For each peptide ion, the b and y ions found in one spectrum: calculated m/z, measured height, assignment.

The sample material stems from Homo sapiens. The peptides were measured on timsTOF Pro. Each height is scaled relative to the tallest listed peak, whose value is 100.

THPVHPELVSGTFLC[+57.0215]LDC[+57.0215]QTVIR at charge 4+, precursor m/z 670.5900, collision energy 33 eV
239.114	44	b2
387.271	47	y3
388.708	33	y6(2+)
456.240	43	b8(2+)
488.319	22	y4
505.775	40	b9(2+)
549.291	28	b10(2+)
572.294	42	b5
577.801	47	b11(2+)
616.378	19	y5
628.325	31	b12(2+)
701.859	40	b13(2+)
776.408	40	y6
838.417	56	b15(2+)
891.435	100	y7
911.473	16	b8
1004.519	32	y8
1010.542	25	b9
1164.550	28	y9
1255.643	12	b12
1277.634	10	y10

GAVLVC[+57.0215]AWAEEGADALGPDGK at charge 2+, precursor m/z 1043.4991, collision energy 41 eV
319.161	40	y3
341.218	24	b4
473.235	100	y5
586.320	65	y6
657.357	15	y7
1029.485	32	y11
1158.527	11	y12
1229.564	38	y13
1500.679	18	b15
1613.763	3	b16

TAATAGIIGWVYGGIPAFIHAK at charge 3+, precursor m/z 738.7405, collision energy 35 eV
355.209	90	y3
416.214	50	b5
473.235	47	b6
586.320	35	b7
587.324	88	y11(2+)
686.398	54	y6
699.404	46	b8
756.425	38	b9
783.451	88	y7
896.535	53	y8
953.557	88	y9
986.046	100	y19(2+)
1010.578	17	y10
1041.573	79	b11
1173.641	7	y11
1272.710	49	y12

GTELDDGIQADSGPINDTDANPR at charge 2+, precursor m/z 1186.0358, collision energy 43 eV
288.119	59	b3
386.215	66	y3
457.252	22	y4
516.230	23	b5
572.279	60	y5
631.257	30	b6
673.326	34	y6
788.353	49	y7
801.362	100	b8
929.421	65	b9
1112.533	18	y10
1202.517	79	b12
1256.587	46	y12

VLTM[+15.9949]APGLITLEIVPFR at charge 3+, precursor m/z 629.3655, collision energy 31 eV
213.160	10	b2
314.207	53	b3
419.240	100	y3
518.309	74	y4
532.280	60	b5
629.382	61	y11(2+)
631.393	55	y5
677.908	35	y12(2+)
686.354	47	b7
760.435	18	y6
799.438	36	b8
873.519	55	y7
912.522	45	b9
974.567	25	y8
1013.570	16	b10
1255.697	41	b12
1257.757	31	y11

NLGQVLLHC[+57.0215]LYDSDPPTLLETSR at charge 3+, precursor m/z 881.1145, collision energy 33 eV
285.156	85	b3
363.199	46	y3
413.214	30	b4
458.759	81	y8(2+)
492.241	68	y4
507.285	64	y9(2+)
512.283	33	b5
518.274	74	b9(2+)
574.816	100	b10(2+)
605.325	34	y5
625.367	44	b6
656.348	63	b11(2+)
713.861	72	b12(2+)
718.409	66	y6
757.377	75	b13(2+)
814.891	66	b14(2+)
819.457	57	y7
863.417	57	b15(2+)
875.510	22	b8
883.917	91	y15(2+)
916.510	51	y8
962.467	34	b17(2+)
1008.988	22	y17(2+)
1013.563	43	y9
1035.540	36	b9
1065.530	46	y18(2+)
1075.551	48	b19(2+)
1128.589	10	y10
1148.625	34	b10
1179.094	37	y20(2+)
1207.605	7	y21(2+)
1215.622	13	y11
1330.649	10	y12
1628.774	23	b14

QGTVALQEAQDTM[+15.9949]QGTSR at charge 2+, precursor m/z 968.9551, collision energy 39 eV
363.199	100	y3
386.203	77	b4
570.325	65	b6
695.314	92	y6
698.383	23	b7
796.362	15	y7
827.426	60	b8
898.463	23	b9
911.389	56	y8
1110.484	54	y10
1239.527	60	y11

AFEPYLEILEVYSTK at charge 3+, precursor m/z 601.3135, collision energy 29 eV
348.155	85	b3
498.256	37	y4
597.324	24	y5
608.271	39	b5
721.356	73	b6
726.367	80	y6
727.893	86	y12(2+)
839.451	100	y7
850.398	31	b7
952.535	86	y8
963.482	50	b8

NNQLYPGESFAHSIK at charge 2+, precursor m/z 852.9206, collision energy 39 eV
229.093	69	b2
357.152	66	b3
470.236	100	b4
484.288	61	y4
633.299	45	b5
702.393	30	y6
787.373	78	b7
789.425	27	y7
916.416	32	b8
918.468	58	y8
1003.448	24	b9
1072.542	36	y10
1235.605	31	y11
1348.690	40	y12

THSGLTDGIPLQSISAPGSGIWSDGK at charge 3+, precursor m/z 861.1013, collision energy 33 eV
502.246	73	y10(2+)
546.788	39	b11(2+)
592.273	49	y5
637.822	51	y13(2+)
654.333	64	b13(2+)
710.875	20	b14(2+)
712.326	57	b7
745.368	100	y15(2+)
754.391	5	b15(2+)
762.378	58	y7
769.348	19	b8
789.910	42	b16(2+)
838.436	37	b17(2+)
849.410	14	y8
850.436	44	y17(2+)
882.432	32	b9
906.432	51	y9
1003.484	55	y10
1074.521	25	y11
1092.568	24	b11
1161.553	22	y12
1274.638	40	y13

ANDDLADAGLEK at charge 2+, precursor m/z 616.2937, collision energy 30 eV
276.155	29	y2
301.114	65	b3
389.239	32	y3
416.141	34	b4
446.261	43	y4
517.298	27	y5
529.225	24	b5
600.262	29	b6
632.325	29	y6
703.362	96	y7
816.446	100	y8
931.473	27	y9
956.432	56	b10
1046.500	33	y10

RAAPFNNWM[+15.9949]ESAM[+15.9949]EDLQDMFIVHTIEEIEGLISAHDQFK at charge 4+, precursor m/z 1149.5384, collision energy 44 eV
228.146	70	b2
299.183	77	b3
473.243	100	y8(2+)
543.304	57	b5
660.793	49	b11(2+)
674.326	42	y5
679.359	60	y12(2+)
696.312	75	b12(2+)
745.363	46	y6
769.829	80	b13(2+)
771.390	6	b7
832.395	31	y7
834.351	70	b14(2+)
945.479	56	y8
948.406	74	b16(2+)
957.469	42	b8
983.997	91	y17(2+)
1033.531	78	y18(2+)
1058.563	43	y9
1135.469	57	b19(2+)
1163.608	42	y20(2+)